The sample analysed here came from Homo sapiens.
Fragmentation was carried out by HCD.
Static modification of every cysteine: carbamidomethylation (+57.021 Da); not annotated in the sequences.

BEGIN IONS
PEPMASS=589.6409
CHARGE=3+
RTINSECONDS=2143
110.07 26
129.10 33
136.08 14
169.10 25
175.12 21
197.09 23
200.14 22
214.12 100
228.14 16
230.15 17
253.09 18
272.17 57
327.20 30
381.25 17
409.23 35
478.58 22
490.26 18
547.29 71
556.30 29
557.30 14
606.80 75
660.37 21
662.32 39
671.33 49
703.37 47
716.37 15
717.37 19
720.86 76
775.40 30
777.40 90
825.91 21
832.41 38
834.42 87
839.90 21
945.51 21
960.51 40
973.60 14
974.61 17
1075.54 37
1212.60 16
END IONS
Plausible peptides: {"VNLVEHDKEFFHPR": "secure"}
Chemical formula: C81H119N23O22
Theoretical neutral mass: 1765.8900 Da
Bonds covered: 13 of 13
Organism: Homo sapiens
Observed mass: 1765.901 Da
Residues the ladder does not order: none
Matched peaks: 110.07 [Imm-H], 175.12 [y1], 197.09 [b2-NH3], 200.14 [internal NL-CO], 214.12 [b2], 228.14 [internal NL], 253.09 [internal HD], 272.17 [y2], 327.20 [b3], 409.23 [y3], 556.30 [y4], 606.80 [y9^2], 662.32 [y10-H2O^2], 671.33 [y10^2], 703.37 [y5], 720.86 [y11^2], 777.40 [y12^2], 825.91 [y13-NH3^2], 832.41 [y6], 834.42 [y13^2], 960.51 [y7], 1075.54 [y8], 1212.60 [y9]